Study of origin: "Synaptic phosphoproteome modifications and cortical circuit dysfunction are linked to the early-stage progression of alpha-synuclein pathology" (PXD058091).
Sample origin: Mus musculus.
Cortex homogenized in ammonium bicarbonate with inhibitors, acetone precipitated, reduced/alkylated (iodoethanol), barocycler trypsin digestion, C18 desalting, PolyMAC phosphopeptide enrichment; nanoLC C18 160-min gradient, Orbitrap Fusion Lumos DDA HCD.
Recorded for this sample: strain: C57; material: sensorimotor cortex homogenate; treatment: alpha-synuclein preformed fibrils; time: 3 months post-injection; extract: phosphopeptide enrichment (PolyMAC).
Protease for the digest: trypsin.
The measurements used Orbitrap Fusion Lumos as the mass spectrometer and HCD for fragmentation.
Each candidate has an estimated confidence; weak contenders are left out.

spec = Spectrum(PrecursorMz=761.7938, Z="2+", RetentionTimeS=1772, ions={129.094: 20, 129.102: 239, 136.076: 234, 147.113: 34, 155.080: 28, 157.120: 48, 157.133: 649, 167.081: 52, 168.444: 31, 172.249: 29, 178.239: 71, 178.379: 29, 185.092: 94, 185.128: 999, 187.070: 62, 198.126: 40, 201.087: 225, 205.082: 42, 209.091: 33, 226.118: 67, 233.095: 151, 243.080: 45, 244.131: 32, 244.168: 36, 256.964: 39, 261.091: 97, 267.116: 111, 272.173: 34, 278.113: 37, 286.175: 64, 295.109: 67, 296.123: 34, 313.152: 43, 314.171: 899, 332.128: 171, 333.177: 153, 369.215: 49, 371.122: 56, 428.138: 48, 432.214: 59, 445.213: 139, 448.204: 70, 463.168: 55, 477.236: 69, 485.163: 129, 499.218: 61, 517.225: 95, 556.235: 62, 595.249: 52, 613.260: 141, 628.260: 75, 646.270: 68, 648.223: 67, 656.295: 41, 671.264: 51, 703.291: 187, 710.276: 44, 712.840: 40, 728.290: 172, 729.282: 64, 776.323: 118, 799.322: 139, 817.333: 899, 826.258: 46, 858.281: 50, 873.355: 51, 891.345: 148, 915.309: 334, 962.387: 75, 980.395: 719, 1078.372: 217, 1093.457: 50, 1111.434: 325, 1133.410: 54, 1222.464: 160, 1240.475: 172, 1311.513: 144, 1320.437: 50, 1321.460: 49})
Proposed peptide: LAEMYGGGES(+79.97)DKDA
Confidence: high
Not ruled out: none close
Elemental formula: C59H92N15O28PS; Calculated mass: 1521.5695 Da; Precursor mass error: +2.4 ppm; Source protein: Cadherin-10 (Cdh10, P70408); Position in protein: 775-788; Residues the ladder does not order: L1-A2, G7-S10, D13-A14
Peak identities:
136.076	immonium Y
157.133	a2
185.128	b2
187.070	y2-H2O
201.087	internal AE
205.082	y2
233.095	internal EM-CO
243.080	internal EM-H2O
244.131	internal DK
261.091	internal EM
267.116	internal MY-CO
278.113	internal YGG
286.175	a3
295.109	internal MY
314.171	b3
332.128	internal AEM
333.177	y3
445.213	b4
448.204	y4
517.225	y5-H3PO4
646.270	y6-H3PO4
703.291	y7-H3PO4
817.333	y9-H3PO4
858.281	y8
915.309	y9
980.395	y10-H3PO4
1078.372	y10
1111.434	y11-H3PO4
1240.475	y12-H3PO4
1311.513	y13-H3PO4
1320.437	y12-H2O